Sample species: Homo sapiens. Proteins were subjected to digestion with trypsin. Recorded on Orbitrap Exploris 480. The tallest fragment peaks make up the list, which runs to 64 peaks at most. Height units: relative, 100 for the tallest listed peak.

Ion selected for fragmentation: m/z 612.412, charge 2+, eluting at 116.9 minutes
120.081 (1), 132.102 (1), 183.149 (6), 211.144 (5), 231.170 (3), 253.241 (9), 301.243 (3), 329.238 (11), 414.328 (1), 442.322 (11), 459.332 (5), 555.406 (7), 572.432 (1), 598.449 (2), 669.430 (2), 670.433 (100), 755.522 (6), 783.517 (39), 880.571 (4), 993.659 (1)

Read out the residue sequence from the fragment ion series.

Precursor m/z 612.412 at 2+ works out to 1222.809 Da neutral mass.

b fragments, read from the N-terminus, starting with one proton (1.007):
b1 329.238: +328.231 = V with the terminal +229.16
b2 442.322: +113.084 = L/I
b3 555.406: +113.084 = L/I
b4 670.433: +115.027 = D
b5 783.517: +113.084 = L/I
b6 880.571: +97.054 = P
b7 993.659: +113.088 = L/I
Last b -> MH+ - H2O (whole peptide): 212.15 = perhaps L/I + V (order unknown)

Sequence with mass gaps: (+229.16)-VLLDLPL[212.15 Da]. Leu and Ile weigh the same, so both are written L.

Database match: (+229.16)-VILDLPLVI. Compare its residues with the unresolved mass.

The gap of 212.15 is VI, calculated 212.152.
Its calculated mass is 1222.810 Da, and the precursor gives 1222.809.

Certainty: 0.99
Assignments: 132.102 -> y1 | 183.149 -> int. LP-CO | 211.144 -> int. LP | 231.170 -> y2 | 301.243 -> a1 | 329.238 -> b1 | 414.328 -> a2 | 442.322 -> b2 | 555.406 -> b3 | 670.433 -> b4 | 755.522 -> a5 | 783.517 -> b5 | 880.571 -> b6 | 993.659 -> b7